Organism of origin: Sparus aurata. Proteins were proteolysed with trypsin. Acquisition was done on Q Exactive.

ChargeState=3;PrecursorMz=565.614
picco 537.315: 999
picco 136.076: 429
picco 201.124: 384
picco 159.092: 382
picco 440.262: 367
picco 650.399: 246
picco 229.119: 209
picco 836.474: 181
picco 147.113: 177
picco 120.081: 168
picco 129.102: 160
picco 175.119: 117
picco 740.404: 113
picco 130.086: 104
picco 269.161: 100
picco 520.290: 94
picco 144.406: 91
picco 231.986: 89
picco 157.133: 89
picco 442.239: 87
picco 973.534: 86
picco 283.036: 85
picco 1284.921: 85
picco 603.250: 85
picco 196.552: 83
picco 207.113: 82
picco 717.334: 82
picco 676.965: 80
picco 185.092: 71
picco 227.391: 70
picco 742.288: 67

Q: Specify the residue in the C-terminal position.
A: R, arginine.

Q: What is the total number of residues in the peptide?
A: Residue count: 14.

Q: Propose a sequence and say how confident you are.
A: VETNYDHWLPPPAR
Match probability: 99%

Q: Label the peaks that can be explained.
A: 175.119 y1; 440.262 y4; 537.315 y5; 269.161 y5^2; 650.399 y6; 836.474 y7; 973.534 y8; 229.119 b2; 520.290 y5-17; 201.124 a2; 136.076 imm Y; 159.092 imm W

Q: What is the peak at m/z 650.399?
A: The peak at m/z 650.399 is the ion y6, which here means the last 6 residues (LPPPAR), charge 1+.

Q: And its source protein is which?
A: N-acylethanolamine-hydrolyzing acid amidase (LOC115582598, A0A671X4U9), residues 275 to 288 (other genes whose proteins hold it: 1).

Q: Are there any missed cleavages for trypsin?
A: No, none.